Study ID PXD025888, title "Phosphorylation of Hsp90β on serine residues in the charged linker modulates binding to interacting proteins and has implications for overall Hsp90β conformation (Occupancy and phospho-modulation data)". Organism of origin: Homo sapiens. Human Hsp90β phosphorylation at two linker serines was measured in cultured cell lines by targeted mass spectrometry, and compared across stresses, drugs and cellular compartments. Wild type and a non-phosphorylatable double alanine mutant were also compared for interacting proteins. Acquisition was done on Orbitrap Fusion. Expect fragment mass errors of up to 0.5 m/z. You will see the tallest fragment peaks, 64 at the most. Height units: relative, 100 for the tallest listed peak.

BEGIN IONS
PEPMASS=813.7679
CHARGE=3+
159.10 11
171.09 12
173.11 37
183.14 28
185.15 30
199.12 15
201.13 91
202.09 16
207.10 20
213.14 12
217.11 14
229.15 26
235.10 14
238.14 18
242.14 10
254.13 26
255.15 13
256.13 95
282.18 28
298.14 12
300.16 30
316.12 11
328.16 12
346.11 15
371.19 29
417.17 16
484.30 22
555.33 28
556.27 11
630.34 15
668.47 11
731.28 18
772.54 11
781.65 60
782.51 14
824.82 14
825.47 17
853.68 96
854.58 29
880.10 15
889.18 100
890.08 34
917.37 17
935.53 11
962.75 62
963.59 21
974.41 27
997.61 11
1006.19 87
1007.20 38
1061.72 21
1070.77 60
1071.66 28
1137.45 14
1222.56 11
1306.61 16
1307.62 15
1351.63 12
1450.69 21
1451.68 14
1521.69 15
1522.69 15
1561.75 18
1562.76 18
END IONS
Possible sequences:
#1 EAVESFAGSPLSYR[Label:13C(6)15N(4)]PVAIALDTK[Label:13C(6)15N(2)] 99%
Modifications: a heavy SILAC label on R14 and a heavy SILAC label on K23
Theoretical neutral mass: 2438.2812 Da
Cleavages seen: 14 of 22
Protein: Pyruvate kinase PKLR (PKLR, P30613)
Organism: Homo sapiens
Neutral mass: 2438.282 Da
Ion assignments:
ion	m/z
y2	256.13
y3	371.19
y4	484.30
y5	555.33
y6	668.47
y9	935.53
y12	1351.63
y14^2+	781.65
y16^2+	853.68
y17^2+	889.18
y18^2+	962.75
y19^2+	1006.19
y20^2+	1070.77
b2	201.13
b3	300.16
y2-H2O	238.14
y14-H2O^2+	772.54
y17-H2O^2+	880.10
y20-H2O^2+	1061.72
b2-H2O	183.14
b3-H2O	282.18
a2	173.11
y5 13C	556.27